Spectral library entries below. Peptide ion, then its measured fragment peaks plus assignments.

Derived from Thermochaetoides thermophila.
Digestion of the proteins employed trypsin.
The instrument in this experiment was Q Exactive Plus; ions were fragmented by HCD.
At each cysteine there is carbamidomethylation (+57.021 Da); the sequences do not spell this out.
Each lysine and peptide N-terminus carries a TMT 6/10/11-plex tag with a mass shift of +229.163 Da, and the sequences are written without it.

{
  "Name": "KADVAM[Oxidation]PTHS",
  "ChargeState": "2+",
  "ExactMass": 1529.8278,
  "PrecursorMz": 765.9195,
  "peaks": {"110.071": [178, "immonium H"], "138.065": 22, "156.076": 19, "171.112": 16, "173.465": 117, "209.358": 16, "225.097": [71, "y(2)-H2O"], "230.169": [55, "whole tag"], "243.108": [334, "y(2)"], "248.179": 43, "308.170": 20, "318.155": [19, "PTH-H2O internal"], "336.165": [19, "PTH internal"], "339.806": 19, "344.155": [35, "y(3)"], "354.175": 17, "379.170": 19, "387.249": 95, "397.687": 25, "423.197": [40, "y(4)-H2O"], "436.781": 20, "439.191": 24, "441.208": [260, "y(4)"], "472.301": [93, "b(5)²⁺"], "499.823": 16, "513.820": 114, "524.246": [51, "y(5)-CH4SO"], "545.819": [201, "b(6)²⁺"], "562.347": 33, "587.428": [65, "b(1)"], "588.241": [24, "y(5)"], "590.865": 16, "598.872": 32, "603.864": 104, "609.252": 16, "612.369": 17, "612.867": 111, "622.859": 18, "630.872": 30, "634.638": 16, "635.863": [59, "b(8)-H2O²⁺"], "644.866": [128, "b(8)²⁺"], "658.398": 33, "658.464": [33, "b(2)"], "666.899": 16, "667.402": 115, "672.393": 47, "681.397": 119, "685.894": 16, "690.402": 108, "694.350": [47, "y(7)-CH4SO"], "699.400": 78, "701.511": 16, "704.392": [16, "b(9)-H2O²⁺"], "713.394": [29, "b(9)²⁺"], "713.899": [46, "b(9)²⁺ M+1"], "715.907": 16, "722.403": 60, "724.417": 24, "724.915": 126, "733.419": 80, "733.920": [999, "precursor-CH4SO²⁺"], "745.498": [18, "a(3)"], "747.909": 27, "756.913": [144, "precursor-H2O²⁺"], "758.345": [32, "y(7)"], "758.907": 17, "772.484": 32, "773.489": [227, "b(3)"], "844.564": [48, "a(4)"], "872.561": [113, "b(4)"], "880.411": [18, "y(9)-CH4SO"], "915.597": [31, "a(5)"], "942.597": 42, "943.595": [320, "b(5)"], "998.633": 22, "1025.507": 18, "1025.624": 25, "1026.632": [257, "b(6)-CH4SO"], "1047.006": 17, "1090.632": [212, "b(6)"], "1180.712": 31, "1196.733": 35, "1206.720": 40, "1224.733": [143, "b(8)-CH4SO"], "1237.668": 19, "1260.736": [31, "a(8)"], "1270.709": [25, "b(8)-H2O"], "1271.720": [28, "b(8)-H2O M+1"], "1288.737": [65, "b(8)"], "1294.692": 18, "1309.699": 26, "1310.707": 42, "1311.699": 57, "1312.716": 79, "1373.720": 21, "1375.706": 21, "1376.711": 34, "1439.601": 15, "1512.475": 16}
}
Conf.: confident

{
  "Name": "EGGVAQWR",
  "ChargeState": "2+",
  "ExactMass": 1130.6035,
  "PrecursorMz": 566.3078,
  "peaks": {"110.071": 161, "133.061": 63, "136.075": 119, "158.063": 44, "158.092": [91, "y(1)-NH3"], "159.091": [183, "immonium W"], "173.149": 44, "173.462": 71, "173.471": 115, "175.119": [211, "y(1)"], "176.160": 54, "226.089": 51, "230.170": [679, "whole tag"], "248.180": 207, "289.121": 50, "318.082": 43, "331.217": [69, "a(1)"], "344.170": [119, "y(2)-NH3"], "350.241": 124, "359.212": [99, "b(1)"], "361.197": [40, "y(2)"], "365.238": 42, "376.275": 240, "377.237": 41, "386.259": 106, "393.233": 47, "397.725": 46, "398.141": 74, "402.269": 43, "409.605": 50, "430.564": 39, "447.312": 58, "455.316": 51, "464.270": 156, "470.771": 65, "472.271": 56, "473.256": [89, "b(3)"], "483.310": 41, "490.320": 273, "519.297": 74, "530.316": 38, "530.350": 47, "535.820": 44, "536.320": 999, "542.294": 44, "544.328": [96, "a(4)"], "545.342": 57, "546.381": 95, "550.802": 44, "552.309": 80, "556.805": 79, "557.305": [94, "precursor-H2O²⁺"], "557.356": 73, "557.818": 137, "558.327": 87, "560.296": [40, "y(4)"], "561.360": 71, "572.322": [228, "b(4)"], "585.357": 41, "591.894": 40, "599.905": 61, "613.904": 219, "615.363": [51, "a(5)"], "632.393": 77, "634.376": 53, "636.337": 57, "643.360": [247, "b(5)"], "644.391": 147, "645.341": 71, "660.390": 53, "662.372": 127, "669.375": 52, "687.390": 85, "705.412": 42, "712.877": 84, "726.870": 52, "733.407": 78, "743.427": [82, "a(6)"], "750.438": 74, "771.418": [404, "b(6)"], "773.404": [269, "y(7)"], "824.449": 63, "829.976": 52, "830.474": 62, "842.471": 69, "843.487": 80, "902.446": 122, "913.504": 51, "914.505": 76, "915.512": 76, "929.503": [50, "a(7)"], "937.530": 41, "957.492": [68, "b(7)"], "972.607": 62, "973.484": 104, "973.599": 216, "974.483": 361, "976.493": 488, "977.492": 599, "994.550": 44}
}
Conf.: confident

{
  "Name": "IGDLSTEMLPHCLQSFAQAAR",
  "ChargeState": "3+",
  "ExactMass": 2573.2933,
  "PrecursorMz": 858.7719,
  "peaks": {"104.053": [70, "immonium M"], "110.071": [130, "immonium H"], "120.080": [58, "immonium F"], "136.075": 57, "153.963": 23, "166.061": 84, "173.464": 132, "173.473": 58, "175.118": [149, "y(1)"], "207.123": [161, "PH-CO internal"], "213.086": 24, "229.128": [23, "y(2)-NH3"], "230.170": [170, "whole tag"], "235.118": [406, "PH internal"], "246.155": [37, "y(2)"], "248.180": 77, "298.096": [43, "HC internal"], "315.258": [53, "a(1)"], "317.192": [41, "y(3)"], "343.253": [93, "b(1)"], "367.153": 39, "376.274": 84, "390.726": 91, "395.149": [98, "PHC internal"], "399.730": 72, "400.275": [38, "b(2)"], "444.300": 37, "445.252": [42, "y(4)"], "455.249": 52, "464.252": 141, "508.232": [46, "LPHC internal"], "515.301": [300, "b(3)"], "516.296": 86, "628.386": [144, "b(4)"], "636.295": [51, "y(11)-NH3²⁺"], "644.813": [258, "y(11)²⁺"], "649.804": 96, "663.355": [88, "y(6)"], "684.334": [39, "y(12)-H2O²⁺"], "684.833": [40, "y(12)-H2O²⁺ M+1"], "693.340": [356, "y(12)²⁺"], "693.841": [365, "y(12)²⁺ M+1"], "697.406": [63, "b(5)-H2O"], "706.365": 23, "712.375": [65, "b(11)²⁺"], "712.876": [67, "b(11)²⁺ M+1"], "715.419": [177, "b(5)"], "720.888": 45, "746.893": 26, "747.389": 28, "749.881": [26, "y(13)²⁺"], "750.387": [301, "y(7)"], "772.440": 31, "778.392": 61, "778.891": 72, "784.442": 26, "792.388": [61, "b(12)²⁺"], "798.454": [147, "b(6)-H2O"], "816.465": [162, "b(6)"], "848.930": [55, "b(13)²⁺"], "852.766": [26, "precursor-H2O³⁺"], "853.436": 62, "861.421": [58, "y(8)-NH3"], "878.446": [373, "y(8)"], "901.485": 30, "912.547": 35, "912.964": [63, "b(14)²⁺"], "917.513": [95, "a(7)"], "927.494": [105, "b(7)-H2O"], "931.472": 25, "944.507": 26, "945.507": [999, "b(7)"], "947.973": 38, "956.978": 32, "991.530": [445, "y(9)"], "1016.517": 27, "1021.006": [27, "b(16)-H2O²⁺"], "1023.534": 29, "1031.508": 27, "1048.554": [122, "a(8)"], "1058.537": [37, "b(8)-H2O"], "1060.559": 31, "1066.035": 25, "1076.546": [839, "b(8)"], "1117.536": 27, "1134.536": [60, "y(10)-NH3"], "1151.559": [739, "y(10)"], "1161.638": [116, "a(9)"], "1171.609": [23, "b(9)-H2O"], "1188.630": 26, "1189.631": [600, "b(9)"], "1210.093": 31, "1211.563": 25, "1288.618": [217, "y(11)"], "1368.649": [35, "y(12)-NH3"], "1385.671": [614, "y(12)"], "1499.756": 27, "1928.418": 23, "1929.739": 34, "1930.896": 27}
}
Conf.: confident

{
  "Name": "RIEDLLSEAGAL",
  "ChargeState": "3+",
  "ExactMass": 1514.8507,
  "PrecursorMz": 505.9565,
  "peaks": {"102.055": [29, "immonium E"], "132.102": [399, "y(1)"], "136.075": 13, "155.081": 12, "157.133": 17, "173.468": 21, "175.119": 12, "183.076": 14, "199.071": [14, "SE-H2O internal"], "200.103": [13, "AGA internal"], "203.139": [87, "y(2)"], "217.081": [38, "SE internal"], "260.160": [11, "y(3)"], "270.108": [10, "SEA-H2O internal"], "288.118": [22, "SEA internal"], "314.702": [15, "b(3)²⁺"], "323.215": 17, "327.129": 11, "336.223": 20, "345.140": [19, "SEAG internal"], "363.210": [10, "b(4)-H2O²⁺"], "371.714": 11, "372.215": [217, "b(4)²⁺"], "386.270": [11, "b(1)"], "387.198": 23, "428.264": 11, "428.757": [94, "b(5)²⁺"], "471.302": 69, "472.297": 25, "484.799": 11, "485.299": [222, "b(6)²⁺"], "513.811": 21, "514.818": 32, "519.810": [176, "b(7)-H2O²⁺"], "528.316": 14, "528.815": [253, "b(7)²⁺"], "570.334": 51, "578.331": 15, "578.836": 19, "579.339": 263, "584.331": [218, "b(8)-H2O²⁺"], "592.837": 53, "593.336": [999, "b(8)²⁺"], "605.852": 27, "614.857": 60, "619.850": [38, "b(9)-H2O²⁺"], "628.351": 26, "628.855": [496, "b(9)²⁺"], "635.371": 19, "643.368": 57, "648.361": [73, "b(10)-H2O²⁺"], "656.865": 46, "657.366": [997, "b(10)²⁺"], "678.319": 11, "678.887": 46, "692.884": [81, "b(11)²⁺"], "726.398": [29, "b(4)-NH3"], "743.424": [84, "b(4)"], "839.482": [39, "b(5)-NH3"], "856.508": [71, "b(5)"], "941.597": [32, "a(6)"], "952.566": [20, "b(6)-NH3"], "969.592": [87, "b(6)"], "1038.616": [19, "b(7)-H2O"], "1056.624": [41, "b(7)"], "1157.683": 14, "1159.604": 12, "1185.666": [47, "b(8)"], "1313.724": [35, "b(10)"]}
}
Conf.: confident

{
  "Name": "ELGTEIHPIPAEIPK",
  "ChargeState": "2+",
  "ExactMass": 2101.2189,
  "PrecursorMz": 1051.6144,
  "peaks": {"110.071": [57, "immonium H"], "112.172": 15, "116.845": 20, "116.901": 20, "116.957": 18, "136.075": 14, "138.054": 18, "169.096": [21, "PA internal"], "173.149": 14, "173.462": 69, "173.472": 73, "175.118": 19, "176.159": 18, "230.170": [208, "whole tag"], "235.118": [32, "HP internal"], "248.180": 77, "298.138": [84, "PAE internal"], "319.209": 16, "330.192": 31, "331.216": [29, "a(1)"], "348.201": [21, "IHP internal"], "359.211": [128, "b(1)"], "376.275": [85, "y(1)"], "383.227": 22, "411.222": [46, "IPAE internal"], "444.301": [18, "a(2)"], "472.294": [63, "b(2)"], "472.329": 19, "473.327": [999, "y(2)"], "486.291": 14, "505.278": [73, "b(7)²⁺"], "508.275": [42, "PIPAE internal"], "529.315": [51, "b(3)"], "538.260": 15, "553.805": [22, "b(8)²⁺"], "586.338": 15, "586.411": [126, "y(3)"], "591.984": 14, "593.363": 17, "596.349": 55, "602.367": [17, "a(4)"], "606.868": [17, "y(9)-H2O²⁺"], "610.345": [54, "b(9)²⁺"], "615.872": [17, "y(9)²⁺"], "621.358": [40, "PIPAEI internal"], "630.364": [66, "b(4)"], "661.408": 19, "678.405": 24, "715.380": 16, "715.449": [52, "y(4)"], "730.422": 17, "731.412": [92, "a(5)"], "741.404": 19, "744.917": 20, "758.415": 39, "758.916": [60, "b(12)²⁺"], "759.408": [571, "b(5)"], "786.490": [23, "y(5)"], "815.457": [34, "b(13)²⁺"], "844.498": [85, "a(6)"], "852.422": 14, "854.481": [28, "b(6)-H2O"], "871.494": 30, "872.391": 19, "872.491": [548, "b(6)"], "873.015": 28, "873.781": 17, "883.543": [571, "y(6)"], "965.562": 33, "974.551": 18, "978.602": 16, "981.556": [139, "a(7)"], "991.540": [33, "b(7)-H2O"], "996.625": [57, "y(7)"], "1002.060": 16, "1007.589": 14, "1009.549": [536, "b(7)"], "1029.599": 18, "1042.606": [61, "precursor-H2O²⁺"], "1088.599": [15, "b(8)-H2O"], "1092.827": 16, "1093.679": [379, "y(8)"], "1106.602": [68, "b(8)"], "1111.496": 18, "1158.609": 17, "1191.689": [86, "a(9)"], "1212.720": [17, "y(9)-H2O"], "1213.722": 32, "1219.683": [165, "b(9)"], "1224.595": 14, "1230.740": [92, "y(9)"], "1343.811": [18, "y(10)"], "1471.829": 14, "1472.844": 17, "1516.816": [74, "b(12)"], "1560.774": 14, "1601.909": [24, "a(13)"], "1629.898": [54, "b(13)"], "1630.905": [62, "b(13) M+1"], "1931.410": 19}
}
Conf.: confident